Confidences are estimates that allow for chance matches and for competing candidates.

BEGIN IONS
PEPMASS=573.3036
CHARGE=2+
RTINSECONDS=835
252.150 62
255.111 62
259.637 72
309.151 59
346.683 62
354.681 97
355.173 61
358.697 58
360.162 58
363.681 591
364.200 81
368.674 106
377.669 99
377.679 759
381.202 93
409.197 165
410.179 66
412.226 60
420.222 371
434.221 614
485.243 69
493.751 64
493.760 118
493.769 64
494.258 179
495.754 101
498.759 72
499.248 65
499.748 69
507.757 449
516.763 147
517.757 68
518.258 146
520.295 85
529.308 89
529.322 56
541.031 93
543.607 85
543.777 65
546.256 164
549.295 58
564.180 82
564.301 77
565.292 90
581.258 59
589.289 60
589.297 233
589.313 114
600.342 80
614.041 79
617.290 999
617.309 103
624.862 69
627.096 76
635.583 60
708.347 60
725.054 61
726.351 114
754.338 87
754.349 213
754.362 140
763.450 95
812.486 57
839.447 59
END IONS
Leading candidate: RDHHAHLFL
Estimated confidence: 99%
Formula: C52H76N18O12
Error: +3.2 ppm
Matched intensity: 52%
Cleavages seen: 6 of 8
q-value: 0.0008
Taxon: Mus musculus
Measured neutral mass: 1144.593 Da
Residues the ladder does not order: R1-H3
Marked peaks:
529.308: y4
600.342: y5
409.197: b3
546.256: b4
617.290: b5
309.151: b5^2+
754.349: b6
377.679: b6^2+
434.221: b7^2+
507.757: b8^2+
255.111: b2-NH3
368.674: b6-H2O^2+
498.759: b8-H2O^2+
499.248: b8-NH3^2+
381.202: a3
518.258: a4
589.297: a5
726.351: a6
564.301: precursor-H2O^2+
499.748: b8-NH3^2+ isotope

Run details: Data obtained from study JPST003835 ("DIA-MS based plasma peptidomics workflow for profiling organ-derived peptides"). The biological source of the sample is Mus musculus. Experimental condition: material: liver; extract: endogenous peptide extract. Which protease was used? None; the peptides were measured undigested. Spectra were acquired on timsTOF HT.